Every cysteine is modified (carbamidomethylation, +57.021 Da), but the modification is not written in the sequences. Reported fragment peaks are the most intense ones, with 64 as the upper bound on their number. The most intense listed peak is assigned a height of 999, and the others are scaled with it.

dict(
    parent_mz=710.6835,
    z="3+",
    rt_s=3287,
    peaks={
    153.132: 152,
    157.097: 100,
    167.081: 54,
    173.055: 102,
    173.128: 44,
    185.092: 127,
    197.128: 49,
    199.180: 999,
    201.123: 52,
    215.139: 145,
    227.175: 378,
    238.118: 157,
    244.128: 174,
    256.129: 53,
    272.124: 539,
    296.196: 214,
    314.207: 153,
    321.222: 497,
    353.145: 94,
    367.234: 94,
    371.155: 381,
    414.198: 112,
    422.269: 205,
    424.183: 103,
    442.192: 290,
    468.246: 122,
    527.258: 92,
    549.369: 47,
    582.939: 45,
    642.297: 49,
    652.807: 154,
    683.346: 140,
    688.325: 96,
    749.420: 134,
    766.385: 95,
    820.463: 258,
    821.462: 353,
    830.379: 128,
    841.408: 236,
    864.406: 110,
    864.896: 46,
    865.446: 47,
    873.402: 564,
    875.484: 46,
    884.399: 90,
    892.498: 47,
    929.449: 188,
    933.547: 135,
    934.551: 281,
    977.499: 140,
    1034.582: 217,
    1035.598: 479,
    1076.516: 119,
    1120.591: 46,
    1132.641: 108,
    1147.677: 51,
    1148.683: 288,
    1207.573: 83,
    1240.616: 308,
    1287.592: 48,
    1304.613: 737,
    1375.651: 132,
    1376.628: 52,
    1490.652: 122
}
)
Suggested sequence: IISAPSADAPMFVM[Oxidation]GVNHEK
Conf.: 99%
Modified residues: oxidation on M14
Formula: C93H148N24O29S2
Theoretical neutral mass: 2129.0285 Da
Matched intensity: 50%
Protein: Glyceraldehyde-3-phosphate dehydrogenase (GAPDH, P04406)
Residues: 120-139
Neutral mass: 2129.029 Da
Order not shown by the fragments: P5-D8, G15-V16, N17-K20
Identified fragments: 527.258: y4, 683.346: y6, 830.379: y7, 929.449: y8, 1076.516: y9, 1207.573: y10, 1304.613: y11, 652.807: y11 2+, 1375.651: y12, 688.325: y12 2+, 873.402: y16 2+, 227.175: b2, 314.207: b3, 766.385: y7-CH4SO, 865.446: y8-CH4SO, 1240.616: y11-CH4SO, 1287.592: y11-NH3, 864.406: y16-H2O 2+, 864.896: y16-NH3 2+, 296.196: b3-H2O, 367.234: b4-H2O, 199.180: a2, 238.118: internal SAP-H2O, 256.129: internal SAP, 371.155: internal PSAD, 442.192: internal PSADA

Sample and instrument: The sample was sourced from Homo sapiens. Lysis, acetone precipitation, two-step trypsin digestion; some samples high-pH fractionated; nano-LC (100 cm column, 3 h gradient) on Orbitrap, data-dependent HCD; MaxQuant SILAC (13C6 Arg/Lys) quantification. Experimental condition: strain: HCA2-hTert; material: primary fibroblasts; genotype: ATG7 knockout; treatment: heavy SILAC labeling (13C6 Arg, 13C6 Lys); time: 6 days of labeling; medium: SILAC MEM with 15% dialyzed FBS; setting: confluent quiescent culture. Ion dissociation was performed by HCD.